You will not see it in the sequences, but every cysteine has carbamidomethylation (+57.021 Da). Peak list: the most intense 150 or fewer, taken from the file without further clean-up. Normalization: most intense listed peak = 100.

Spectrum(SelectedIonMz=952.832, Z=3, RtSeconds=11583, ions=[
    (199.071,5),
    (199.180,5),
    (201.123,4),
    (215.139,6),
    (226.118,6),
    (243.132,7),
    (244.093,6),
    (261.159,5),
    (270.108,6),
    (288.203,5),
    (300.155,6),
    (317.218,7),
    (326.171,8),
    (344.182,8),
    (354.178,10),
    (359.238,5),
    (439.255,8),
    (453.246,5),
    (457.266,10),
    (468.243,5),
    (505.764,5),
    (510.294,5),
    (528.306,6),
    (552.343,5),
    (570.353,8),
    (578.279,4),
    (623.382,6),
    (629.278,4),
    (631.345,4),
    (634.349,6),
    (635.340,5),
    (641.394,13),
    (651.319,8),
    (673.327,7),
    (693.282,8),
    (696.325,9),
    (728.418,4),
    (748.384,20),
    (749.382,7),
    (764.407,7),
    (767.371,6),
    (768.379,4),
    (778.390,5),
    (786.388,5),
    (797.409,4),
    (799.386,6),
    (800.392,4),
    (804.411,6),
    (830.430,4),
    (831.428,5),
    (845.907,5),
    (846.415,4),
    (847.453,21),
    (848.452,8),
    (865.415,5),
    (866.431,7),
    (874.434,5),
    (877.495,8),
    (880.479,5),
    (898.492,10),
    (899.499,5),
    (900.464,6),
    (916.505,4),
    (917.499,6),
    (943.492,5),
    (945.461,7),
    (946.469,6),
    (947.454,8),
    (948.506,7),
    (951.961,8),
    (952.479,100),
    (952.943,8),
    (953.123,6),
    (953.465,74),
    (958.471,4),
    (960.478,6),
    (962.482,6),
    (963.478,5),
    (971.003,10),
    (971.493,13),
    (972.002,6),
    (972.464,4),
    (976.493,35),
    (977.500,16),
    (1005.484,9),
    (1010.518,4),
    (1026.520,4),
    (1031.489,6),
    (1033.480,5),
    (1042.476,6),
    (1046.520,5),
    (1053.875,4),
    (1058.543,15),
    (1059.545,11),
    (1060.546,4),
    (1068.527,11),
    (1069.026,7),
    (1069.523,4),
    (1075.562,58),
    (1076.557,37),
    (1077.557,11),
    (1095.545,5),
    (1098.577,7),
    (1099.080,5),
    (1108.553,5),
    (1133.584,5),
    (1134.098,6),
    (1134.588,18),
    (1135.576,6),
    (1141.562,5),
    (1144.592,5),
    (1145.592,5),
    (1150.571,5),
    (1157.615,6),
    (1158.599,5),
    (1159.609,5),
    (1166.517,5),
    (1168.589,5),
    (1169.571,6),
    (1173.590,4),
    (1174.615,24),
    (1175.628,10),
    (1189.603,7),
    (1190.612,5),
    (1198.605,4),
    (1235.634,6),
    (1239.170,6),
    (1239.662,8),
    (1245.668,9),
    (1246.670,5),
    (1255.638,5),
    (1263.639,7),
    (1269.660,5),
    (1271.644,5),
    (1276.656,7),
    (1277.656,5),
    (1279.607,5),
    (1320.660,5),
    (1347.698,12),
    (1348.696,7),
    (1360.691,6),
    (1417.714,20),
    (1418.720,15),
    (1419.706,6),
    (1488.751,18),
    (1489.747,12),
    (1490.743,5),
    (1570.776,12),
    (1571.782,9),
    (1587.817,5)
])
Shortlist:
* LETLLASSTPQQVAGDAVVEVNTTDGIK | near certain
Modified residues: none
Calculated mass: 2855.4764 Da
Explained intensity: 41%
Precursor neutral mass: 2855.474 Da
Annotated peaks:
215.139  a_2
226.118  int(PQ)
243.132  b_2
244.093  int(AGD)
317.218  y_3
326.171  b_3-H2O
344.182  b_3
354.178  int(PQQ)
439.255  b_4-H2O
453.246  int(PQQV)
457.266  b_4
552.343  b_5-H2O
570.353  b_5
623.382  b_6-H2O
634.349  y_6
641.394  b_6
728.418  b_7
748.384  y_7
749.382  y_7 isotope
830.430  y_8-NH3
831.428  y_8-NH3 isotope
847.453  y_8
848.452  y_8 isotope
898.492  b_9-H2O
899.499  b_9-H2O isotope
916.505  b_9
958.471  y_9-H2O
962.482  y_19-NH3(2+)
971.003  y_19(2+)
976.493  y_9
977.500  y_9 isotope
1058.543  y_10-NH3
1059.545  y_10-NH3 isotope
1060.546  y_10-NH3 2nd isotope
1075.562  y_10
1076.557  y_10 isotope
1077.557  y_10 2nd isotope
1108.553  y_22(2+)
1157.615  y_11-NH3
1245.668  y_12
1246.670  y_12 isotope
1269.660  b_12
1360.691  y_13
1417.714  y_14
1418.720  y_14 isotope
1488.751  y_15
1489.747  y_15 isotope
1490.743  y_15 2nd isotope
1570.776  y_16-NH3
1571.782  y_16-NH3 isotope
1587.817  y_16

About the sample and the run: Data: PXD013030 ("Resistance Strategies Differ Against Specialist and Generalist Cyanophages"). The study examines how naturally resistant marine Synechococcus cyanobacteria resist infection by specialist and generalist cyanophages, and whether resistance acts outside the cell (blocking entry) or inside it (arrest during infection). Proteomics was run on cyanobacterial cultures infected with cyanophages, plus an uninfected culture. The sample: organism: Synechococcus; treatment: cyanophage infection. The protease used was trypsin. Mass spectrometer Q Exactive, fragmentation HCD.